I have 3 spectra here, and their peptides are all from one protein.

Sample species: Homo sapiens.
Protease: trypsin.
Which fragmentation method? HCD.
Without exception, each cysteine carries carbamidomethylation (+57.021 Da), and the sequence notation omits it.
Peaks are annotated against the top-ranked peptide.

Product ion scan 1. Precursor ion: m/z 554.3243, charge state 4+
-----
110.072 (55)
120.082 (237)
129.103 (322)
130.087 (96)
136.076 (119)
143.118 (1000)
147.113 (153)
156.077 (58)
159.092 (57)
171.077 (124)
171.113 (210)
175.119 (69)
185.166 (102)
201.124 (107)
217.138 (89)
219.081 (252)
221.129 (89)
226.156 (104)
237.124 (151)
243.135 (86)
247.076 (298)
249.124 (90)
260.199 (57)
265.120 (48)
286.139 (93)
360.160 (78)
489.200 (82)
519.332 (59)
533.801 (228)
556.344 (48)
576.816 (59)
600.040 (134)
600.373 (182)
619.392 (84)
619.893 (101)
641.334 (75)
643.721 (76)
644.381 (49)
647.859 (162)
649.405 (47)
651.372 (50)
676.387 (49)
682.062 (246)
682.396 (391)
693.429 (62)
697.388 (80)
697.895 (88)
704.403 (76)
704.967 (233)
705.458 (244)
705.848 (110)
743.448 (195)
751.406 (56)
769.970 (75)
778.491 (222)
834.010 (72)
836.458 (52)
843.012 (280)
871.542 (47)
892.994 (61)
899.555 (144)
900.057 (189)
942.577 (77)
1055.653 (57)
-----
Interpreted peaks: y1 (147.113), y2 (260.199), y7 (743.448), y8 (871.542), y9 (942.577), y10 (1055.653), y14(2+) (778.491), y14(3+) (519.332), y15(2+) (843.012), y16(2+) (899.555), y16(3+) (600.040), y17(3+) (643.721), y18(3+) (682.062), b2 (171.113), b3 (286.139), y1-H2O (129.103), y1-NH3 (130.087), y14-NH3(2+) (769.970), y15-H2O(2+) (834.010), a2 (143.118), int(DM-CO) (219.081), int(PK) (226.156), int(IE) (243.135), int(DM) (247.076), int(IDM) (360.160), int(DMIE) (489.200), imm F (120.082), y16(3+) 13C (600.373), y18(3+) 13C (682.396), y16(2+) 13C (900.057)
Peptide matches:
* GIDMIEFPKKIAKNAANLIK, secure, 99%

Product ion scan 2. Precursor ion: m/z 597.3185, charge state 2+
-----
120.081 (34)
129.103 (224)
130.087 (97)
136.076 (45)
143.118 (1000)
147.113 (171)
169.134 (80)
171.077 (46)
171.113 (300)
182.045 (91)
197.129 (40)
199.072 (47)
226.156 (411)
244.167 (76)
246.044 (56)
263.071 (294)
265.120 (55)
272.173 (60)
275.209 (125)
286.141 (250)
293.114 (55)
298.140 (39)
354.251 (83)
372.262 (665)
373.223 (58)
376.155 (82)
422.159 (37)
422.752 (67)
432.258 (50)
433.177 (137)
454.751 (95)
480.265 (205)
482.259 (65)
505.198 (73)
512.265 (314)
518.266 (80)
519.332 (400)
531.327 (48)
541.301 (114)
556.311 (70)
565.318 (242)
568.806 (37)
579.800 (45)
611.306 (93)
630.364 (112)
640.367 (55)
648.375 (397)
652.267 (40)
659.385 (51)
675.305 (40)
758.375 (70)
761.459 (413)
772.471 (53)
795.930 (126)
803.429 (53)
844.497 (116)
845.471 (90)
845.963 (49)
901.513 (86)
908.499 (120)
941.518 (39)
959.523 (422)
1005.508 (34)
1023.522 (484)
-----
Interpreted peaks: y1 (147.113), y2 (275.209), y3 (372.262), y4 (519.332), y5 (648.375), y6 (761.459), y7 (908.499), y7(2+) (454.751), y8 (1023.522), y8(2+) (512.265), y9(2+) (568.806), b2 (171.113), b3 (286.141), b4 (433.177), b6 (675.305), y1-H2O (129.103), y1-NH3 (130.087), y3-H2O (354.251), y5-H2O (630.364), y7-CH4SO (844.497), y7-CH4SO(2+) (422.752), y8-CH4SO (959.523), y8-H2O (1005.508), y8-CH4SO(2+) (480.265), b5-CH4SO (482.259), b6-CH4SO (611.306), b7-CH4SO (758.375), a2 (143.118), precursor-CH4SO(2+) (565.318), int(PK) (226.156), int(DM[+15.9949]) (263.071), int(FPK) (373.223), int(IDM[+15.9949]) (376.155), int(DM[+15.9949]IE) (505.198), imm F (120.081)
Peptide matches:
* GIDM[+15.9949]IEFPKK, secure, 99%

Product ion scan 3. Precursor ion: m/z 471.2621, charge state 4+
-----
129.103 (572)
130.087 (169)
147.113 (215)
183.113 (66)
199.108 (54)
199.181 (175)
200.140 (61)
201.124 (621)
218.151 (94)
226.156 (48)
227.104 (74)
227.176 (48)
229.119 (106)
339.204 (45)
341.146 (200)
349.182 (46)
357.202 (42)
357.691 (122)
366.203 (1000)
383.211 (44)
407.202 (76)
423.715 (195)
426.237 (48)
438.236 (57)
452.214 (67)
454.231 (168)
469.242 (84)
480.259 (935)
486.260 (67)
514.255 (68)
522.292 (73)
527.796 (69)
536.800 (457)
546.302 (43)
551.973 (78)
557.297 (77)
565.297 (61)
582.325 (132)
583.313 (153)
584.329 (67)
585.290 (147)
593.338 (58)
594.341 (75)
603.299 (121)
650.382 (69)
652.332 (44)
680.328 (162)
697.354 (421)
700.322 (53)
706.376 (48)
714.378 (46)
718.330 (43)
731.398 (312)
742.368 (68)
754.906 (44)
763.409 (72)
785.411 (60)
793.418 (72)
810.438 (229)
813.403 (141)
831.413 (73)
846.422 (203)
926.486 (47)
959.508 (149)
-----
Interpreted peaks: y1 (147.113), y2 (218.151), y4 (438.236), y5 (594.341), y6 (731.398), y6(2+) (366.203), y7 (846.422), y7(2+) (423.715), y8 (959.508), y8(2+) (480.259), y9(2+) (536.800), y10(2+) (593.338), y13(2+) (763.409), y14(3+) (551.973), b2 (229.119), b5 (583.313), b6 (697.354), b6(2+) (349.182), b7 (810.438), y1-H2O (129.103), y1-NH3 (130.087), y2-H2O (200.140), y6-NH3 (714.378), y6-NH3(2+) (357.691), y9-H2O(2+) (527.796), y12-NH3(2+) (706.376), y13-NH3(2+) (754.906), b3-H2O (339.204), b5-H2O (565.297), b6-NH3 (680.328), b7-NH3 (793.418), a2 (201.124), int(PE-CO) (199.108), int(LI-CO) (199.181), int(KP) (226.156), int(PE) (227.104), int(LI) (227.176), int(PEN) (341.146), int(PENL) (454.231), int(KPEN) (469.242), int(HRGY) (514.255)
Peptide matches:
* DLKPENLILDHRGYAK, secure, 99%

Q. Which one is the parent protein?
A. cGMP-dependent protein kinase 1 (PRKG1, Q13976).

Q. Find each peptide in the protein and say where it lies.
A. DLKPENLILDHRGYAK (484-499), GIDMIEFPKK (573-582), GIDMIEFPKKIAKNAANLIK (573-592).

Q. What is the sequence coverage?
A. 5% coverage, from 36 of 671 residues.